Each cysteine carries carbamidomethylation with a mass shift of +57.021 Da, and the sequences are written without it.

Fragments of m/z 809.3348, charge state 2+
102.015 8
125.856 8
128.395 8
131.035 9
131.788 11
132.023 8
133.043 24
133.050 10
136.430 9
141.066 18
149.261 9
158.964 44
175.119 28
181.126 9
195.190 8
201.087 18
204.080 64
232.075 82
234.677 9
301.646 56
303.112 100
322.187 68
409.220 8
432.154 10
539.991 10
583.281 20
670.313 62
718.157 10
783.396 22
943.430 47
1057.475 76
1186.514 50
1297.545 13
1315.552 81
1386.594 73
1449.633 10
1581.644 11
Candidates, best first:
1) CAAEENCLSSSAYR (0.99)
PTMs: only the fixed ones
Theoretical neutral mass: 1616.6559 Da
Share of listed intensity explained: 70%
Protein match: Lysyl oxidase homolog (lox.S, A0A1L8HR08)
Neutral mass: 1616.655 Da
Assigned peaks:
102.015 8 unknown
125.856 8 unknown
128.395 8 unknown
131.035 9 unknown
131.788 11 unknown
132.023 8 unknown
133.043 24 a1
133.050 10 unknown
136.430 9 unknown
141.066 18 unknown
149.261 9 unknown
158.964 44 unknown
175.119 28 y1
181.126 9 unknown
195.190 8 unknown
201.087 18 int. AE
204.080 64 a2
232.075 82 b2
234.677 9 unknown
301.646 56 unknown
303.112 100 b3
322.187 68 unknown
409.220 8 y3
432.154 10 b4
539.991 10 unknown
583.281 20 y5
670.313 62 y6
718.157 10 unknown
783.396 22 y7
943.430 47 y8
1057.475 76 y9
1186.514 50 y10
1297.545 13 y11-18
1315.552 81 y11
1386.594 73 y12
1449.633 10 unknown
1581.644 11 unknown

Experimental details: The sample analysed here came from Xenopus laevis. Recorded for this sample: material: calvaria bone (frontoparietal); time: stage NF60 (metamorphic tadpole). Proteolysis was carried out with trypsin. Instrument of acquisition: Q Exactive HF-X. Fragment m/z values are singly charged equivalents where a charge could be assigned, and as recorded otherwise.